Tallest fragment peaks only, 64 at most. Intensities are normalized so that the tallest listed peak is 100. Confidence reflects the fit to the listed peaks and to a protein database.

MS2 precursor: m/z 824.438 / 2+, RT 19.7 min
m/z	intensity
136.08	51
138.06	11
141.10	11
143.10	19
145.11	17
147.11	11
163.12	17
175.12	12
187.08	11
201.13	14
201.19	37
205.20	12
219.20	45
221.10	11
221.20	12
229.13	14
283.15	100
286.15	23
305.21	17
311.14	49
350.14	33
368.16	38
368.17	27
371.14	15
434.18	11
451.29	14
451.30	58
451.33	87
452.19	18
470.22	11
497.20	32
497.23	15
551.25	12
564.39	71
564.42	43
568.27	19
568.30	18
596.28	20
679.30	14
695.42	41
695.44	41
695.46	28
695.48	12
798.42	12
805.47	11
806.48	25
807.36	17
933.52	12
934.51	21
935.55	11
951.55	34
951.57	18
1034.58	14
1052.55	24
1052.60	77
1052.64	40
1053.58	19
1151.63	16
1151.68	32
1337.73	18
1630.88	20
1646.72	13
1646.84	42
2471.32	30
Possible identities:
#1 FYGEVTQQMLK[+304.2054], 99%
Molecular formula: C68[13C]7H118N17[15N]O21S
Backbone bonds with an ion: 8 of 10
Protein match: Phosphoribulokinase (Ahy_Scaffold1g107368, A0A444WVJ5)
Protein's organism: Arachis hypogaea
Precursor neutral mass: 1646.861 Da
Residues the ladder does not order: F1-Y2
Explained peaks:
| m/z | ion |
|---|---|
| 283.15 | a2 |
| 311.14 | b2 |
| 368.16 | b3 |
| 451.33 | y1 |
| 497.20 | b4 |
| 564.39 | y2 |
| 596.28 | b5 |
| 679.30 | b6-H2O |
| 695.44 | y3 |
| 806.48 | y4-NH3 |
| 807.36 | b7-H2O |
| 951.57 | y5 |
| 1034.58 | y6-H2O |
| 1052.60 | y6 |
| 1151.68 | y7 |
| 1337.73 | y9 |

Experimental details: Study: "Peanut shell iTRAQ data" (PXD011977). This sample is of Arachis hypogaea origin. Sample conditions: run type: fraction series; material: shell; extract: high-pH reversed-phase peptide fraction; itraq channels: mixed treatment conditions. Proteins were digested with trypsin. The data come from TripleTOF 5600.